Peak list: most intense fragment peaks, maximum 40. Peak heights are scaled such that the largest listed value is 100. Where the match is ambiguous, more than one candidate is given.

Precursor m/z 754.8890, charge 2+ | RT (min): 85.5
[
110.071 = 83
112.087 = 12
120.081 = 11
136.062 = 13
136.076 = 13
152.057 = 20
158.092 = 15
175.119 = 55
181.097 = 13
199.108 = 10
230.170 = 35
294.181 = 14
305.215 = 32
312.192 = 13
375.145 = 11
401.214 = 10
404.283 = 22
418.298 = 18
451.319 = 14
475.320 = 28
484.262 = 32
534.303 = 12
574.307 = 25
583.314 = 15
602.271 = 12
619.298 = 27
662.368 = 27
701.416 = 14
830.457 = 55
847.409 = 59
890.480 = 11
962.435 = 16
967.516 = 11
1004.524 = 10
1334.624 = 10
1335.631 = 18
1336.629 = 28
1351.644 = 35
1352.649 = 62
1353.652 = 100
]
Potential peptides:
* [+304.2071]-LEDVENLGC[+57.0215]R 99%
PTMs: a TMTpro tag on the N-terminus and carbamidomethylation on C9
Elemental formula: C56[13C]7H106N16[15N]2O22S
Monoisotopic mass: 1507.7625 Da
Mass error: +0.6 ppm
Share of listed intensity explained: 30%
Neutral mass: 1507.763 Da
Fragment matches: 112.087 -> imm. R-NH3, 158.092 -> y1-NH3, 175.119 -> y1, 305.215 -> intact tag, 375.145 -> y3-NH3, 418.298 -> b1, 602.271 -> y5-NH3, 619.298 -> y5, 662.368 -> b3, 847.409 -> y7, 890.480 -> b5, 962.435 -> y8, 1004.524 -> b6

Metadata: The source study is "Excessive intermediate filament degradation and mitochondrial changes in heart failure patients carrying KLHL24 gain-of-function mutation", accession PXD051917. The sample comes from Homo sapiens. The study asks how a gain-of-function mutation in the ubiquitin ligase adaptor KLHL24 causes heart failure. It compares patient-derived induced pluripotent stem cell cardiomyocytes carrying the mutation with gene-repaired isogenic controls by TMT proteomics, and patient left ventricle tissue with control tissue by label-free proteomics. Protein digestion was performed with trypsin. These are HCD spectra acquired on Orbitrap Exploris 480.